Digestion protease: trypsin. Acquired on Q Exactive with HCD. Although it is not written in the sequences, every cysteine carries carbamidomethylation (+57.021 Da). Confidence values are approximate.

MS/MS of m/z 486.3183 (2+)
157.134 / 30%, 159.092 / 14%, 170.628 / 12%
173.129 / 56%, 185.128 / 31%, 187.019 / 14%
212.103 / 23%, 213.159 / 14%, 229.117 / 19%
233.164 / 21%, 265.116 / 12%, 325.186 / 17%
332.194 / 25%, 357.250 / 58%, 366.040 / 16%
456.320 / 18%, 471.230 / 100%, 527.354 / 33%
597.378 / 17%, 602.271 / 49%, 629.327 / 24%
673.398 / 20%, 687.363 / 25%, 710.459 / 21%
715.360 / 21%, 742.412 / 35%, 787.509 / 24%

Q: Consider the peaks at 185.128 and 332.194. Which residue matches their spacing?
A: That is a gap of 147.066, so it matches phenylalanine (F) (residue mass 147.068).

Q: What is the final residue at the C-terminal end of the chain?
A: Lysine, K.

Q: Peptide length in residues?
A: Residues: 9.

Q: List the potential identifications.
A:
- IAFIAVPIK 99%

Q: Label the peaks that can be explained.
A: 357.250 [y3]; 527.354 [y5]; 185.128 [b2]; 157.134 [a2]; 332.194 [b3]; 787.509 [y7]; 456.320 [y4]; 597.378 [b6-H2O]
Further peaks fit a co-eluting peptide: RAGADMIITYFAK, charge 3, m/z 486.26; its peaks: 471.230 [b5]; 602.271 [b6]; 629.327 [y5]; 715.360 [b7]; 742.412 [y6]